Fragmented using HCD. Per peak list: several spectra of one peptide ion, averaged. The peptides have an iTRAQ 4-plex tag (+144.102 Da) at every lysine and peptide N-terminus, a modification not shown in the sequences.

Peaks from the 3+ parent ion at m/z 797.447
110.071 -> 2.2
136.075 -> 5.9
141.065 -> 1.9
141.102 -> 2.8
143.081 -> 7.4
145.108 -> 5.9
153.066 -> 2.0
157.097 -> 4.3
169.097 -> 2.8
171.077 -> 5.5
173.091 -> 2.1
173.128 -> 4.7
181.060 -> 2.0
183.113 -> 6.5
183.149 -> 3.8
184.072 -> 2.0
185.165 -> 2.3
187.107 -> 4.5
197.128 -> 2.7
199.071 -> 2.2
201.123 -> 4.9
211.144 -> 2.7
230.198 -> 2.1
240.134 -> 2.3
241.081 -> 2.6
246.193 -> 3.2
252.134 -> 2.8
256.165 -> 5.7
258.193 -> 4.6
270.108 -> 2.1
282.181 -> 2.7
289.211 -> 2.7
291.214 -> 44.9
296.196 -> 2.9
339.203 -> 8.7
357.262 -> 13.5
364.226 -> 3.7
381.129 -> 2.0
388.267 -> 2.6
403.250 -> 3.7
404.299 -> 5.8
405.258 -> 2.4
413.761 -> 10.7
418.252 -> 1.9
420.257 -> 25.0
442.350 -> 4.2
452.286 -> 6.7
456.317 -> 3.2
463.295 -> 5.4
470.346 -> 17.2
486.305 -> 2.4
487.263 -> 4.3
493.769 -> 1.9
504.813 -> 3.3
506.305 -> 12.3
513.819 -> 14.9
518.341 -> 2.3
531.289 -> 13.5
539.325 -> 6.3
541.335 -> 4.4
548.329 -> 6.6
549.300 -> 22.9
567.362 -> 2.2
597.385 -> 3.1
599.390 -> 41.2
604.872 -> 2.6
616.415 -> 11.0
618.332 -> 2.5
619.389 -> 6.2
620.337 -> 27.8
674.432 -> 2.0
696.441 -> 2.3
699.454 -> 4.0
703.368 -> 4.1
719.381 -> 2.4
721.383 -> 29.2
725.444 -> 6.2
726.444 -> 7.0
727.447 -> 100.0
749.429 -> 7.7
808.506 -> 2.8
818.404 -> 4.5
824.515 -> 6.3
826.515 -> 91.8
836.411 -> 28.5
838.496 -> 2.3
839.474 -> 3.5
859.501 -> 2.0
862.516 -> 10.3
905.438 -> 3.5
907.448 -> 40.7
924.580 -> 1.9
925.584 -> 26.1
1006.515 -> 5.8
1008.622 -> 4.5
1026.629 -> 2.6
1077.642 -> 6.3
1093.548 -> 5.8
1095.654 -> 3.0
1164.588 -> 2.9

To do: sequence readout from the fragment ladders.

For the precursor at m/z 797.447 in charge state 3+, the neutral mass is 2389.319 Da.

The y ions, taken from the C-terminus, build up from water plus a proton (19.018):
y1 291.214: +272.196 = K(+144.10)
y2 420.257: +129.043 = E
y3 549.300: +129.043 = E
y4 620.337: +71.037 = A
y5 721.383: +101.046 = T
y6 836.411: +115.028 = D
y7 907.448: +71.037 = A
y8 1006.515: +99.067 = V
y9 1093.548: +87.033 = S
y10 1164.588: +71.040 = A
Spacing between the final y ion and MH+: 1225.74 = a stretch that the mass alone does not identify

b series, N-terminal end first, starting from the mass of a proton (1.007):
b1 258.193: +257.186 = L/I with the terminal +144.10
b2 357.262: +99.069 = V
b3 470.346: +113.084 = L/I
b4 599.390: +129.044 = E
b5 727.447: +128.057 = Q
b6 826.515: +99.068 = V
b7 925.584: +99.069 = V
b8 1026.629: +101.045 = T

Between the cleavages of b 1026.629 and y 1164.588, by the precursor mass: 200.12 = maybe L/I + S, or T + V; order not shown

From these steps alone: LVLEQVVT(200.12 Da)ASVADTAEEK. L is written for L/I.

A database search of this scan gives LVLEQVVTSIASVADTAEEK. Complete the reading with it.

200.12: SI, 200.116 by calculation
Peptide mass: 2389.320 Da (calculated).

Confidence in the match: confident
Explained peaks: 727.447 b(5) | 826.515 b(6) | 291.214 y(1) | 599.390 b(4) | 907.448 y(7) | 721.383 y(5) | 836.411 y(6) | 620.337 y(4) | 925.584 b(7) | 420.257 y(2) | 549.300 y(3) | 470.346 b(3) | 357.262 b(2) | 531.289 y(3)-H2O | 183.113 int(VT-H2O) | 145.108 intact tag | 1093.548 y(9) | 1006.515 y(8) | 201.123 int(VT) | 173.128 int(VT-CO) | 258.193 b(1) | 187.107 int(SV) | 1008.622 b(8)-H2O | 818.404 y(6)-H2O | 442.350 a(3) | 703.368 y(5)-H2O | 699.454 a(5) | 1095.654 b(9)-H2O | 1164.588 y(10) | 808.506 b(6)-H2O | 169.097 int(SV-H2O) | 1026.629 b(8) | 173.091 int(TA) | 230.198 a(1)